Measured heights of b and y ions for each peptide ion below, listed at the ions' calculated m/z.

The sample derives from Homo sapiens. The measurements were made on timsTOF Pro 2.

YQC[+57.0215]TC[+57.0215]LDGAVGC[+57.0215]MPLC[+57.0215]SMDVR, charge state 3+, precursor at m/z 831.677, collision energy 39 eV
274.187   0.448 [y2],
292.129   0.154 [b2],
384.162   0.368 [y6^2],
389.214   0.654 [y3],
452.160   0.081 [b3],
489.231   0.684 [y8^2],
520.255   0.235 [y4],
553.208   0.360 [b4],
554.751   0.529 [y9^2],
607.287   0.323 [y5],
713.238   0.272 [b5],
767.317   0.235 [y6],
826.322   0.294 [b6],
880.402   0.169 [y7],
941.349   0.221 [b7],
977.454   1.000 [y8],
998.371   0.346 [b8],
1069.408   0.162 [b9],
1108.495   0.074 [y9],
1168.476   0.154 [b10],
1225.498   0.169 [b11],
1268.525   0.177 [y10],
1325.547   0.360 [y11],
1385.528   0.213 [b12],
1424.615   0.221 [y12],
1516.569   0.265 [b13]

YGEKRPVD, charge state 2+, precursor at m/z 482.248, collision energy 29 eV
221.092   0.082 [b2],
330.166   0.135 [y3],
350.135   0.124 [b3],
486.267   0.502 [y4],
614.362   0.748 [y5],
634.331   0.220 [b5],
743.405   0.266 [y6],
800.426   1.000 [y7],
830.452   0.023 [b7]

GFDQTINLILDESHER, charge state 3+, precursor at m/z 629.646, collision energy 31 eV
304.162   0.263 [y2],
320.124   0.342 [b3],
386.665   0.324 [y6^2],
441.220   0.324 [y3],
443.207   0.763 [y7^2],
499.749   0.254 [y8^2],
528.253   0.211 [y4],
549.230   0.509 [b5],
556.291   0.184 [y9^2],
613.312   0.790 [y10^2],
657.295   0.719 [y5],
669.854   0.535 [y11^2],
720.378   0.368 [y12^2],
772.322   0.570 [y6],
784.407   0.684 [y13^2],
841.921   0.132 [y14^2],
885.406   1.000 [y7],
998.490   0.438 [y8],
1111.574   0.719 [y9],
1225.617   0.096 [y10],
1230.636   0.254 [b11]

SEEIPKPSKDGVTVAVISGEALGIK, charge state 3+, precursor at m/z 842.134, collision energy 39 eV
317.218   0.711 [y3],
346.124   0.928 [b3],
430.302   0.258 [y4],
459.209   0.722 [b4],
556.261   0.134 [b5],
630.382   0.258 [y6],
687.404   0.794 [y7],
734.388   0.887 [b14^2],
769.907   0.505 [b15^2],
774.436   0.701 [y8],
819.441   0.577 [b16^2],
875.983   0.268 [b17^2],
887.520   0.763 [y9],
919.499   0.722 [b18^2],
921.023   0.464 [y19^2],
986.588   0.516 [y10],
996.536   0.577 [b9],
1033.596   1.000 [y21^2],
1048.050   0.113 [b21^2],
1057.625   0.433 [y11],
1111.563   0.227 [b10],
1156.694   0.237 [y12],
1257.741   0.103 [y13],
1267.653   0.454 [b12],
1413.831   0.103 [y15],
1467.769   0.217 [b14],
1538.806   0.443 [b15]

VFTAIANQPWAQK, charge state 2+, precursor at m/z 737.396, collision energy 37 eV
247.144   0.425 [b2],
275.171   0.087 [y2],
346.208   0.276 [y3],
348.192   0.543 [b3],
419.229   0.402 [b4],
532.288   0.370 [y4],
532.313   0.921 [b5],
603.350   0.102 [b6],
629.341   1.000 [y5],
757.399   0.079 [y6],
845.452   0.346 [b8],
871.442   0.189 [y7],
942.479   0.614 [y8],
942.504   0.079 [b9],
1055.563   0.276 [y9],
1126.600   0.165 [y10],
1128.584   0.402 [b10],
1199.621   0.079 [b11],
1227.648   0.228 [y11]

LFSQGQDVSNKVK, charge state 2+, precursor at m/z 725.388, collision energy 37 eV
261.160   0.620 [b2],
348.192   0.141 [b3],
476.250   0.662 [b4],
488.319   0.648 [y4],
575.351   0.338 [y5],
661.330   0.310 [b6],
674.420   1.000 [y6],
776.357   0.324 [b7],
789.446   0.141 [y7],
917.505   0.690 [y8],
974.527   0.549 [y9],
1102.585   0.141 [y10],
1189.617   0.648 [y11],
1303.664   0.141 [b12]

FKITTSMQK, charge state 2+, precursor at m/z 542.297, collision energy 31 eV
275.171   0.923 [y2],
389.255   0.692 [b3],
406.212   0.558 [y3],
493.244   0.442 [y4],
594.292   0.461 [y5],
695.339   1.000 [y6],
808.423   0.250 [y7],
809.423   0.731 [b7],
936.518   0.212 [y8]

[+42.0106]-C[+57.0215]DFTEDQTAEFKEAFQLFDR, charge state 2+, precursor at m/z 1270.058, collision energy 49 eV
437.214   0.190 [y3],
550.298   1.000 [y4],
566.192   0.759 [b4],
678.357   0.845 [y5],
825.425   0.172 [y6],
1025.505   0.431 [y8],
1300.668   0.466 [y10],
1429.711   0.362 [y11],
1601.796   0.207 [y13]

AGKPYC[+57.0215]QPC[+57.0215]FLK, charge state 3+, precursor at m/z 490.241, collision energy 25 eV
339.157   0.520 [b6^2],
407.265   0.224 [y3],
517.277   0.416 [b5],
567.296   0.192 [y4],
605.263   0.192 [b10^2],
606.781   0.368 [y9^2],
664.349   1.000 [y5],
670.828   0.488 [y10^2],
677.308   0.408 [b6],
699.339   0.352 [y11^2],
792.407   0.360 [y6],
952.438   0.088 [y7],
1062.450   0.200 [b9],
1212.554   0.088 [y9]

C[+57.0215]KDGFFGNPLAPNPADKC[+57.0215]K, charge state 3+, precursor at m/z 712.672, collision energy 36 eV
218.123   0.146 [y3^2],
307.143   0.162 [y2],
359.681   0.449 [y6^2],
378.163   0.249 [b6^2],
416.703   0.054 [y7^2],
435.238   0.335 [y3],
461.181   0.054 [b4],
463.695   0.124 [b8^2],
465.229   0.292 [y8^2],
500.748   1.000 [y9^2],
512.221   0.119 [b9^2],
550.265   0.362 [y4],
568.763   0.243 [b10^2],
605.816   0.351 [y11^2],
608.250   0.146 [b5],
621.302   0.184 [y5],
691.348   0.178 [y13^2],
718.355   0.465 [y6],
755.318   0.130 [b6],
764.882   0.157 [y14^2],
812.340   0.119 [b7],
832.398   0.324 [y7],
926.383   0.184 [b8],
929.451   0.427 [y8],
995.451   0.114 [b18^2],
1000.488   0.238 [y9],
1113.572   0.059 [y10],
1136.519   0.189 [b10],
1207.556   0.238 [b11],
1210.625   0.178 [y11]

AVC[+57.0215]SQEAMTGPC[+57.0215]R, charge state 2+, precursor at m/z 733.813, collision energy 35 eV
331.143   0.421 [b3],
418.175   0.395 [b4],
432.202   0.268 [y3],
489.224   1.000 [y4],
546.234   0.179 [b5],
590.271   0.579 [y5],
675.277   0.305 [b6],
721.312   0.647 [y6],
746.314   0.268 [b7],
792.349   0.389 [y7],
877.354   0.058 [b8],
921.392   0.226 [y8],
978.402   0.132 [b9],
1035.423   0.132 [b10],
1049.450   0.132 [y9],
1136.482   0.411 [y10],
1296.513   0.216 [y11]

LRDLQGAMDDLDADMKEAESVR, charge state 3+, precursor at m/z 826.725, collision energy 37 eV
361.219   0.447 [y3],
475.242   0.348 [y8^2],
490.262   0.447 [y4],
498.303   0.196 [b4],
532.756   0.268 [y9^2],
561.299   0.428 [y5],
568.274   0.384 [y10^2],
614.803   0.420 [b11^2],
672.317   0.223 [b12^2],
690.342   0.107 [y6],
739.843   0.473 [y13^2],
765.349   0.428 [b14^2],
797.357   0.366 [y14^2],
818.437   0.544 [y7],
949.477   0.089 [y8],
1047.478   1.000 [y19^2],
1104.991   0.277 [y20^2],
1115.515   0.402 [b10],
1228.599   0.098 [b11],
1250.568   0.420 [y11],
1343.626   0.223 [b12],
1529.690   0.205 [b14]